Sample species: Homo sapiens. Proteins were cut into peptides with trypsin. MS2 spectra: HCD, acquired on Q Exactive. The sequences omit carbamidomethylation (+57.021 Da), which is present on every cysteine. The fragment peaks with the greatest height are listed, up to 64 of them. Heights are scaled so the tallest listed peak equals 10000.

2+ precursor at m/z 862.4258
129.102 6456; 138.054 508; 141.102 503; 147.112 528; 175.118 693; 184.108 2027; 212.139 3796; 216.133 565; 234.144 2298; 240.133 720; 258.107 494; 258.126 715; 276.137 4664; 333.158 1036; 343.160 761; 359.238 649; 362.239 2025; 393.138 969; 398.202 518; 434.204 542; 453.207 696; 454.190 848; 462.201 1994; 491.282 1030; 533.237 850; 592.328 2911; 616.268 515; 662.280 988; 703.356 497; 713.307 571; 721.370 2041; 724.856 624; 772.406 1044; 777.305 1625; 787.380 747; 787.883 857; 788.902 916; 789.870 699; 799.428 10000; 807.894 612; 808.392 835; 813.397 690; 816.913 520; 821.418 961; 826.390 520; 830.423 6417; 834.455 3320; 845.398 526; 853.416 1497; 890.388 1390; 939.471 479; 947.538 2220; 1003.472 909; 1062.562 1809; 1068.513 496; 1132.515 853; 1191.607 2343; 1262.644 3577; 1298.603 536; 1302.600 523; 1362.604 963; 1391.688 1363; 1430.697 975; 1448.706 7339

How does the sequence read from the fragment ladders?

Neutral mass 1722.837 Da (precursor m/z 862.4258, 2+).

y series, read from the C-terminus, starting from water plus a proton (19.018):
y1 147.112: +128.094 = K
y2 234.144: +87.032 = S
y3 362.239: +128.095 = K
y4 491.282: +129.043 = E
y5 592.328: +101.046 = T
y6 721.370: +129.042 = E
y7 834.455: +113.085 = L/I
y8 947.538: +113.083 = L/I
y9 1062.562: +115.024 = D
y10 1191.607: +129.045 = E
y11 1262.644: +71.037 = A
y12 1391.688: +129.044 = E
y13 1448.706: +57.018 = G
The gap from the last y ion to the whole peptide (MH+) is 275.14, which corresponds to a gap consistent with F + Q, or K + M(+15.99)

Here is the b series, read from the N-terminus and starting from a proton (1.007):
b2 276.137: +275.130 = a gap consistent with F + Q, or K + M(+15.99)
b3 333.158: +57.021 = G
b4 462.201: +129.043 = E
b5 533.237: +71.036 = A
b6 662.280: +129.043 = E
b7 777.305: +115.025 = D
b8 890.388: +113.083 = L/I
b9 1003.472: +113.084 = L/I
b10 1132.515: +129.043 = E
b12 1362.604: +230.089 = a gap consistent with E + T, or M + V
Delta (MH+ - H2O - last b): 343.23 = an unresolved gap

Partial sequence: <275.130>GEAEDLLETEKSK. Mass does not tell L from I, so L stands for either.

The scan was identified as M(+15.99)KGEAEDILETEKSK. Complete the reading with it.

M(+15.99)K weighs 275.130, for the gap of 275.130.
Its calculated mass is 1722.835 Da, and the precursor gives 1722.837.

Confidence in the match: 0.99
Fragment annotation: 129.102 y1-H2O, 147.112 y1, 212.139 b2-CH4SO, 216.133 y2-H2O, 234.144 y2, 258.107 GEA internal, 258.126 b2-H2O, 276.137 b2, 333.158 b3, 362.239 y3, 398.202 b4-CH4SO, 434.204 a4, 462.201 b4, 491.282 y4, 533.237 b5, 592.328 y5, 662.280 b6, 703.356 y6-H2O, 713.307 b7-CH4SO, 721.370 y6, 724.856 y13^2+, 777.305 b7, 788.902 y14^2+, 826.390 b8-CH4SO, 830.423 precursor-CH4SO^2+, 834.455 y7, 853.416 precursor-H2O^2+, 890.388 b8, 939.471 b9-CH4SO, 947.538 y8, 1003.472 b9, 1062.562 y9, 1068.513 b10-CH4SO, 1132.515 b10, 1191.607 y10, 1262.644 y11, 1298.603 b12-CH4SO, 1362.604 b12, 1391.688 y12, 1430.697 y13-H2O, 1448.706 y13